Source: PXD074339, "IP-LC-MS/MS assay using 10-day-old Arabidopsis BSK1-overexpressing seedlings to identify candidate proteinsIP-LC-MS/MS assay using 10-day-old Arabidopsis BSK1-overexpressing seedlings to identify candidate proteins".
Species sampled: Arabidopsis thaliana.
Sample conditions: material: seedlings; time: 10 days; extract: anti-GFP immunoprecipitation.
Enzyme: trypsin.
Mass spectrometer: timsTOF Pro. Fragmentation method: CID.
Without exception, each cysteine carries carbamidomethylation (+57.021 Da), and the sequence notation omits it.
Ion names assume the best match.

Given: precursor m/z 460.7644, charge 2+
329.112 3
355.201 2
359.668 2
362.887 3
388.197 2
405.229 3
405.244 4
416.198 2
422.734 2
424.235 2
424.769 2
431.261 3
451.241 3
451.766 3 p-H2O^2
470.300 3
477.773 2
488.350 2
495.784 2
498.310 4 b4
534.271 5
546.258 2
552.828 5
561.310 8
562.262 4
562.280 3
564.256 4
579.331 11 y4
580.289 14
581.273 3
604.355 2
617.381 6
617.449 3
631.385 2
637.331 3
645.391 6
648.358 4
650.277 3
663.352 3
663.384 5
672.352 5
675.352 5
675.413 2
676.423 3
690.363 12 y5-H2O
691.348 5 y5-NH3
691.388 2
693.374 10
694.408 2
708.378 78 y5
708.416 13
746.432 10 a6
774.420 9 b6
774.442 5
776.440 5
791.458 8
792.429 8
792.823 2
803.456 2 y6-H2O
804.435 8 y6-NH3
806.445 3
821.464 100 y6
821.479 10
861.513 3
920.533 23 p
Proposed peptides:
* VIERFEK - 0.98
PTMs: none
Intensity explained: 55%
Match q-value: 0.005
Order not fixed by the main ion series: F5-E6